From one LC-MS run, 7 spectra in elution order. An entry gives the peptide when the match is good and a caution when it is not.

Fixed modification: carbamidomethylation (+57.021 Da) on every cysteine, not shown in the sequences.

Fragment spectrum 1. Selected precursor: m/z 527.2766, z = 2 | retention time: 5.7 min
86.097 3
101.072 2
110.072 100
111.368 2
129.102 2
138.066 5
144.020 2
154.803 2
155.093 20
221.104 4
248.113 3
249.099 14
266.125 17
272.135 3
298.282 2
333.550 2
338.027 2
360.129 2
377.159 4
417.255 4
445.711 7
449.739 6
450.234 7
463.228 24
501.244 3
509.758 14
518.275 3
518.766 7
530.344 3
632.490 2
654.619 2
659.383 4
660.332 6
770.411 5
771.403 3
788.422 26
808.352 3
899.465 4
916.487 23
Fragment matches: 417.255 (y3), 530.344 (y4), 659.383 (y5), 788.422 (y6), 916.487 (y7), 266.125 (b2), 129.102 (y1-H2O), 770.411 (y6-H2O), 771.403 (y6-NH3), 899.465 (y7-NH3), 449.739 (y7-H2O++), 450.234 (y7-NH3++), 248.113 (b2-H2O), 249.099 (b2-NH3), 377.159 (b3-H2O), 445.711 (b7-NH3++), 518.275 (prec-H2O++), 518.766 (prec-NH3++), 86.097 (imm(L/I)), 101.072 (imm(Q)), 110.072 (imm(H))
Peptide call: HQEEINRK (0.99)
Share of listed intensity explained: 71%
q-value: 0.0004
Observed mass: 1052.539 Da
Residues whose order the peaks leave open: N6-K8

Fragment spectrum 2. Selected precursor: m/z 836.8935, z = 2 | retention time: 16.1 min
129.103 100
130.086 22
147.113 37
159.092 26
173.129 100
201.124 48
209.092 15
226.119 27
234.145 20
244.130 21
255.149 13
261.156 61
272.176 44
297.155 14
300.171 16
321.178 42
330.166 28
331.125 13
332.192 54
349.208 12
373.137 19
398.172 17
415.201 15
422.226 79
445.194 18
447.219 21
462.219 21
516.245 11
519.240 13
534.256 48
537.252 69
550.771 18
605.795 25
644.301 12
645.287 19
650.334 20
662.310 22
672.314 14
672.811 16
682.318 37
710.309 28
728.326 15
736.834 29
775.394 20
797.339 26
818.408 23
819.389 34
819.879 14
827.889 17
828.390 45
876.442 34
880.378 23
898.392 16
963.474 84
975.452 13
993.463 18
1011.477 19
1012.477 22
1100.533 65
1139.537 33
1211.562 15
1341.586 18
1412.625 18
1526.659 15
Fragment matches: 147.113 (y1), 261.156 (y2), 332.192 (y3), 447.219 (y4), 534.256 (y5), 662.310 (y6), 775.394 (y7), 876.442 (y8), 963.474 (y9), 1100.533 (y10), 550.771 (y10++), 672.314 (y12++), 736.834 (y13++), 201.124 (b2), 330.166 (b3), 445.194 (b4), 710.309 (b6), 797.339 (b7), 898.392 (b8), 1011.477 (b9), 1139.537 (b10), 1341.586 (b12), 1412.625 (b13), 1526.659 (b14), 129.103 (y1-H2O), 130.086 (y1-NH3), 244.130 (y2-NH3), 516.245 (y5-H2O), 644.301 (y6-H2O), 645.287 (y6-NH3), 1211.562 (y11-NH3), 605.795 (y11-H2O++), 728.326 (y13-NH3++), 880.378 (b8-H2O), 993.463 (b9-H2O), 173.129 (a2), 682.318 (a6), 827.889 (prec-H2O++), 331.125 (internal QSD), 373.137 (internal EDQ), 672.811 (y12++ isotope), 1012.477 (b9 isotope)
Peptide call: SLEDQHSTLQSDANK (0.99)
Share of listed intensity explained: 68%
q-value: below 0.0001
Observed mass: 1671.772 Da
Residues whose order the peaks leave open: S1-L2

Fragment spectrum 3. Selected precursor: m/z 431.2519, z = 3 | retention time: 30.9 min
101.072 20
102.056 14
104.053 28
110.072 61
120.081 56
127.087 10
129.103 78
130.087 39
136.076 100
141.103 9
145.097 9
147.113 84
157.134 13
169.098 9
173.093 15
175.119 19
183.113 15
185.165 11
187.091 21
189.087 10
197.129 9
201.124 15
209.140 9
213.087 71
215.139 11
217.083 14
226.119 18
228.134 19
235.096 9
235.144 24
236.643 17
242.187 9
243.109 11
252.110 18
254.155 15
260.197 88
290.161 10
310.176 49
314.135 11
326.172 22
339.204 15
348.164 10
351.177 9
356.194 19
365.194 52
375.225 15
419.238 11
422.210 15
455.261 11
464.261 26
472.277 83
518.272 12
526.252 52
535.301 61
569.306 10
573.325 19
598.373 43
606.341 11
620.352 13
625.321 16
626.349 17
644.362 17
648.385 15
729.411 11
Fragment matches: 147.113 (y1), 260.197 (y2), 375.225 (y3), 472.277 (y4), 236.643 (y4++), 573.325 (y5), 644.362 (y6), 228.134 (b2), 365.194 (b3), 464.261 (b4), 535.301 (b5), 648.385 (b6), 129.103 (y1-H2O), 130.087 (y1-NH3), 242.187 (y2-H2O), 626.349 (y6-H2O), 348.164 (b3-NH3), 518.272 (b5-NH3), 314.135 (internal TPD), 326.172 (internal PDL), 351.177 (internal NHV), 110.072 (imm(H))
Peptide call: LNHVAIATPDLK (0.99)
Share of listed intensity explained: 47%
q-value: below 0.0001
Observed mass: 1290.734 Da
Residues whose order the peaks leave open: L1-N2
Probable second peptide in the scan: LNQVNVVSEYK (3+, m/z 431.57): 310.176 (y2), 356.194 (b3), 455.261 (b4), 526.252 (y4), 569.306 (b5), 625.321 (y5)

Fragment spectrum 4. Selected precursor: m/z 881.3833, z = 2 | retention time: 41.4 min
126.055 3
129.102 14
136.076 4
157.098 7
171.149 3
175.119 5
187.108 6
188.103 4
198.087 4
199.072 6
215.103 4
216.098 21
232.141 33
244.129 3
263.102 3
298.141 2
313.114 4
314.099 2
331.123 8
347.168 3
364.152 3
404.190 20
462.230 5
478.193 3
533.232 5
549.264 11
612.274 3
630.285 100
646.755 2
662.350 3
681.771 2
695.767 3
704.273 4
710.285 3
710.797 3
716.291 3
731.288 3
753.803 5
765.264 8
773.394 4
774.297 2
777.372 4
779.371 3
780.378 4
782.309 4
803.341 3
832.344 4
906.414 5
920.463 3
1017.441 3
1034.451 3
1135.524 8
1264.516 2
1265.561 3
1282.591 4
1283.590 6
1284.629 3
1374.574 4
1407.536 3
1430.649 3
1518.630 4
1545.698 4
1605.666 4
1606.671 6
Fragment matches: none made
Peptide call: no peptide assigned
Observed mass: 1760.752 Da

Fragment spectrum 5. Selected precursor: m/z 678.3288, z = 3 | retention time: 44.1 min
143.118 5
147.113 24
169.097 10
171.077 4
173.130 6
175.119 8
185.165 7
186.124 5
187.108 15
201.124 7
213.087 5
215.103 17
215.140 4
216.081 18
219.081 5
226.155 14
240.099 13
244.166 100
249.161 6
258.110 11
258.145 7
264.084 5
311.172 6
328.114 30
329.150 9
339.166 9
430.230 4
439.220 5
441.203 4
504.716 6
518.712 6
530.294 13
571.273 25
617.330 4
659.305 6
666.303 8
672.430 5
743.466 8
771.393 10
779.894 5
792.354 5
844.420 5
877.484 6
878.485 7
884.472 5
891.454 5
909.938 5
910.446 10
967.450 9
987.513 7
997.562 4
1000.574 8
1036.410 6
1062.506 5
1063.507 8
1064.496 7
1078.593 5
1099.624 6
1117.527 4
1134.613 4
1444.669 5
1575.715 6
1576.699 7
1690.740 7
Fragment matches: 147.113 (y1), 244.166 (y2), 571.273 (y5), 771.393 (y7), 884.472 (y8), 997.562 (y9), 1134.613 (y10), 779.894 (y14++), 844.420 (y15++), 909.938 (y16++), 967.450 (y17++), 215.103 (b2), 1036.410 (b9), 518.712 (b9++), 226.155 (y2-H2O), 666.303 (b12-H2O++), 187.108 (a2), 173.130 (internal LS-CO), 201.124 (internal LS), 213.087 (internal PD), 328.114 (internal PDD), 910.446 (y16++ isotope)
Peptide call: VDMEDAHTHLLSLPDDPK (0.99)
Share of listed intensity explained: 53%
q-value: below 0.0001
Observed mass: 2031.965 Da
Residues whose order the peaks leave open: D5-T8, S12-L13, P14-D16

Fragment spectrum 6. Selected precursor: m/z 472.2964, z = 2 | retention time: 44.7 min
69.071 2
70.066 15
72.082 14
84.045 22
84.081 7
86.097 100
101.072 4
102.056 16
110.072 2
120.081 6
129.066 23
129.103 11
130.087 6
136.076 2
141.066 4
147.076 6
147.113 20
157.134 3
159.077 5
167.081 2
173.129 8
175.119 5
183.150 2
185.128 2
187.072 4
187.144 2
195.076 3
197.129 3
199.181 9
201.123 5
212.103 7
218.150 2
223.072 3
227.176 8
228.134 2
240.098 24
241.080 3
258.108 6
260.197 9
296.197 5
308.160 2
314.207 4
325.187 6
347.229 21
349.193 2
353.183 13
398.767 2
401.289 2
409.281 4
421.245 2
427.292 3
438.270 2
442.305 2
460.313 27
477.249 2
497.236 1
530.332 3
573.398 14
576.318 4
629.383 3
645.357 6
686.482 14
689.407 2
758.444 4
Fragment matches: 147.113 (y1), 260.197 (y2), 347.229 (y3), 460.313 (y4), 573.398 (y5), 686.482 (y6), 258.108 (b2), 129.103 (y1-H2O), 130.087 (y1-NH3), 442.305 (y4-H2O), 398.767 (y7-H2O++), 240.098 (b2-H2O), 241.080 (b2-NH3), 353.183 (b3-H2O), 102.056 (a1), 173.129 (internal LS-CO), 199.181 (internal LI-CO), 201.123 (internal LS), 227.176 (internal LI), 296.197 (internal ILS-H2O), 314.207 (internal ILS), 427.292 (internal LILS), 84.045 (imm(E-H2O)), 84.081 (imm(K-NH3)), 86.097 (imm(L/I)), 101.072 (imm(Q))
Peptide call: EQLILSLK (0.99)
Share of listed intensity explained: 69%
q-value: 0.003
Observed mass: 942.578 Da
Residues whose order the peaks leave open: E1-Q2

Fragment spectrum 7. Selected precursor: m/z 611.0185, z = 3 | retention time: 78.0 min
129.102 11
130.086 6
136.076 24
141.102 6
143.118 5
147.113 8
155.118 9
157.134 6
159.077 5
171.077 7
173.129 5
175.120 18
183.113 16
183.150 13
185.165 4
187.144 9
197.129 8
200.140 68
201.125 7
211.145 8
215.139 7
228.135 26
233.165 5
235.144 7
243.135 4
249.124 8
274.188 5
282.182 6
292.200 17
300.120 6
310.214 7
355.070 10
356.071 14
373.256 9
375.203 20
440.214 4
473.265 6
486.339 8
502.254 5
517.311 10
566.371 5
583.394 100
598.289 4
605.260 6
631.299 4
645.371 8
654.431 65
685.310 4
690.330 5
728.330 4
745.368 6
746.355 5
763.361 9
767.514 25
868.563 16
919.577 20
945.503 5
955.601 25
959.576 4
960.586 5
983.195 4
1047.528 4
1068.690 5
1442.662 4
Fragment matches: 175.120 (y1), 274.188 (y2), 373.256 (y3), 486.339 (y4), 583.394 (y5), 292.200 (y5++), 654.431 (y6), 767.514 (y7), 868.563 (y8), 955.601 (y9), 1068.690 (y10), 228.135 (b2), 375.203 (b3), 763.361 (b7), 566.371 (y5-NH3), 200.140 (a2), 159.077 (internal AS), 173.129 (internal LS-CO), 183.113 (internal LS-H2O), 183.150 (internal PL-CO), 187.144 (internal TL-CO), 197.129 (internal TL-H2O), 201.125 (internal LS), 211.145 (internal PL), 215.139 (internal TL), 243.135 (internal EL), 282.182 (internal LAP), 310.214 (internal PLV)
Peptide call: NLFASTELSTLAPLVVR (0.99)
Share of listed intensity explained: 67%
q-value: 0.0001
Observed mass: 1830.034 Da
Residues whose order the peaks leave open: N1-L2, A4-E7

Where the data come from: The digestion used trypsin. Tandem mass spectra were obtained by HCD.